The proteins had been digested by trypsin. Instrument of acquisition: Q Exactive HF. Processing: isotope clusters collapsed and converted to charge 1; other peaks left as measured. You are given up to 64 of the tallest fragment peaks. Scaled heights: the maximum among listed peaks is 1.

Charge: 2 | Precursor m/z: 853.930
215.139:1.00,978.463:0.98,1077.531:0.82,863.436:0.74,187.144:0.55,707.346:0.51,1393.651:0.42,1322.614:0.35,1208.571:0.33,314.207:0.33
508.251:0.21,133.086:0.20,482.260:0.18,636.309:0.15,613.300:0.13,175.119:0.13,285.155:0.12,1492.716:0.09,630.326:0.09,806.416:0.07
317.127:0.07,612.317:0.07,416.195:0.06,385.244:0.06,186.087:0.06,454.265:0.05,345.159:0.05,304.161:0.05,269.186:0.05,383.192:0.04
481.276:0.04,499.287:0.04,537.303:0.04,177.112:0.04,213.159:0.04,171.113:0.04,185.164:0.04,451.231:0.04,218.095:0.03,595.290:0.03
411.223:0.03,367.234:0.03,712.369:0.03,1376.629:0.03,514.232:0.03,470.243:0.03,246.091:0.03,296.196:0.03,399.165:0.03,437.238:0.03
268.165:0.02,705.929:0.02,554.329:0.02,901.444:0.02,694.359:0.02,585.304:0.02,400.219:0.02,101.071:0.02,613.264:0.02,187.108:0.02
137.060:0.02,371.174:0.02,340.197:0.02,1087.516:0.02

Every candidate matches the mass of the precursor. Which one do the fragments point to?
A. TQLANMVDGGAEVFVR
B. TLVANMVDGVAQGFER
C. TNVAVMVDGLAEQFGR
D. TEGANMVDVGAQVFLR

Option B. Matched b and y ions per candidate: 1 for A, 20 for B, 3 for C and 1 for D.

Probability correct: 0.99
Fragment ions: [(175.119, "y1+"), (304.161, "y2+"), (451.231, "y3+"), (508.251, "y4+"), (636.309, "y5+"), (707.346, "y6+"), (806.416, "y7+"), (863.436, "y8+"), (978.463, "y9+"), (1077.531, "y10+"), (1208.571, "y11+"), (1322.614, "y12+"), (1393.651, "y13+"), (1492.716, "y14+"), (215.139, "b2+"), (314.207, "b3+"), (385.244, "b4+"), (499.287, "b5+"), (630.326, "b6+"), (901.444, "b9+"), (1376.629, "y13-NH3+"), (296.196, "b3-H2O+"), (367.234, "b4-H2O+"), (481.276, "b5-H2O+"), (482.260, "b5-NH3+"), (612.317, "b6-H2O+"), (613.300, "b6-NH3+"), (712.369, "b7-NH3+"), (187.144, "a2+"), (171.113, "int. VA"), (185.164, "int. LV-CO"), (186.087, "int. AN"), (213.159, "int. LV"), (218.095, "int. NM-CO"), (246.091, "int. NM"), (285.155, "int. VAN"), (317.127, "int. ANM"), (345.159, "int. NMV"), (416.195, "int. VANM"), (101.071, "Imm-Q")]